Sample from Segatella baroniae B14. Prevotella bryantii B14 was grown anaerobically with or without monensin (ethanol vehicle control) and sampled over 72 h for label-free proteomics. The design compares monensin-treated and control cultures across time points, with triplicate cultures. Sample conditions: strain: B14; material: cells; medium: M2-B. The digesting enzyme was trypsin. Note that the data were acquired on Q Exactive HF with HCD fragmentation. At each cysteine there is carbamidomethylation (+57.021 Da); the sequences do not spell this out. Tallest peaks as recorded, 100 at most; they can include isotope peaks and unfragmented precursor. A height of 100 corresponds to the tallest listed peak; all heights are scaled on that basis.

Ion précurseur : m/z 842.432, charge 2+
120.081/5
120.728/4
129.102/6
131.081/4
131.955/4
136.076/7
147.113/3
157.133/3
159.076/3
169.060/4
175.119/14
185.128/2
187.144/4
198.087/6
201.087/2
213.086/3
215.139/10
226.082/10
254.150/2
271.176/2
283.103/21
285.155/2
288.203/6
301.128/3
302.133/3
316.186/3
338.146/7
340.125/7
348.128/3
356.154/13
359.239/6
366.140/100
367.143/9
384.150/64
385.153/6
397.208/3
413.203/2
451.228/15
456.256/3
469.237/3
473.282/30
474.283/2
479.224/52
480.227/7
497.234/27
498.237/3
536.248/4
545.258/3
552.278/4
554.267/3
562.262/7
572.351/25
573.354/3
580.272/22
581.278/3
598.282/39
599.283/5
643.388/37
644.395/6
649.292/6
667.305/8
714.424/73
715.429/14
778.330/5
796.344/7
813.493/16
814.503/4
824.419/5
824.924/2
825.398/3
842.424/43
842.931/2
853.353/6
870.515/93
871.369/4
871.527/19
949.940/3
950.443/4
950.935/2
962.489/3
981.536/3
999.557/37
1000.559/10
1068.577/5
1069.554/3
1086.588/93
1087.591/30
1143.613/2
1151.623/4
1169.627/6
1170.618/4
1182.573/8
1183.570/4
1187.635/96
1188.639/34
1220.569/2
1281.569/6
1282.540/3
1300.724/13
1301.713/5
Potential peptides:
* AN[-17.0265]GGTLTSEGVAAVNALR: 70%
Measured neutral mass: 1682.849 Da
Peak assignments: 131.081 internal GT-CO, 157.133 internal AL-CO, 159.076 internal GT, 169.060 b2, 175.119 y1, 185.128 internal AL, 187.144 internal TL-CO, 198.087 a3, 215.139 internal TL, 226.082 b3, 271.176 y2-NH3, 283.103 b4, 285.155 internal AVN, 288.203 y2, 316.186 internal TLT, 356.154 a5, 359.239 y3, 366.140 b5-H2O, 367.143 b5-H2O isotope, 384.150 b5, 385.153 b5 isotope, 456.256 y4-NH3, 469.237 a6, 473.282 y4, 474.283 y4 isotope, 479.224 b6-H2O, 480.227 b6-H2O isotope, 497.234 b6, 498.237 b6 isotope, 572.351 y5, 573.354 y5 isotope, 580.272 b7-H2O, 581.278 b7-H2O isotope, 598.282 b7, 599.283 b7 isotope, 643.388 y6, 644.395 y6 isotope, 667.305 b8-H2O, 714.424 y7, 715.429 y7 isotope, 796.344 b9-H2O, 813.493 y8, 814.503 y8 isotope, 870.515 y9, 871.369 b10, 999.557 y10, 1000.559 y10 isotope, 1068.577 y11-H2O, 1069.554 y11-NH3, 1086.588 y11, 1087.591 y11 isotope, 1169.627 y12-H2O, 1187.635 y12, 1188.639 y12 isotope, 1300.724 y13